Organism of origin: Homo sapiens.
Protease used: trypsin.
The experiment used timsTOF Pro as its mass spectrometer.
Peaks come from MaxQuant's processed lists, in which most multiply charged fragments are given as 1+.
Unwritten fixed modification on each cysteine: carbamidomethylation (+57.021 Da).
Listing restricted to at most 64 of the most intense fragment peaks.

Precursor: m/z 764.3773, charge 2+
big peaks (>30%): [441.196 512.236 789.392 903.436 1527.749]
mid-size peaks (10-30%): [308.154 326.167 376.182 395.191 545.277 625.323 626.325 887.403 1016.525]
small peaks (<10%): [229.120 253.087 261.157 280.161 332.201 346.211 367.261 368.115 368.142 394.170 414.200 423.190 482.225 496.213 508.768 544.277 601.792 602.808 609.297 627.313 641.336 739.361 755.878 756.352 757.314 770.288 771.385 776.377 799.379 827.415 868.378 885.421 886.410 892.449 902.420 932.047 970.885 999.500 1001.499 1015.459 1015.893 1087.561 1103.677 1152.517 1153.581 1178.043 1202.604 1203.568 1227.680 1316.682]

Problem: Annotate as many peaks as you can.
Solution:
| m/z | ion |
|---|---|
| 229.120 | internal-LD |
| 261.157 | y2 |
| 326.167 | b3 |
| 376.182 | y3 |
| 395.191 | y6^2 |
| 414.200 | internal-DALN |
| 423.190 | b4-H2O |
| 441.196 | b4 |
| 496.213 | y4-NH3 |
| 508.768 | y8^2 |
| 512.236 | b5 |
| 544.277 | y9^2 |
| 601.792 | y10^2 |
| 609.297 | y5-NH3 |
| 625.323 | b6 |
| 626.325 | y5 |
| 739.361 | b7 |
| 771.385 | y6-H2O |
| 789.392 | y6 |
| 885.421 | y7-H2O |
| 886.410 | y7-NH3 |
| 902.420 | b8 |
| 903.436 | y7 |
| 999.500 | y8-NH3 |
| 1016.525 | y8 |
| 1087.561 | y9 |
| 1527.749 | p |

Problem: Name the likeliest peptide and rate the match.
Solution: (-17.03)-QTLDALNYLHDNK (prob. 0.99)

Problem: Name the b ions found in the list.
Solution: b3, b4, b5, b6, b7 and b8.

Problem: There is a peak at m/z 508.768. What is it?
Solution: Assignment for m/z 508.768: y8^2, i.e. the last 8 residues (LNYLHDNK), charge 2+.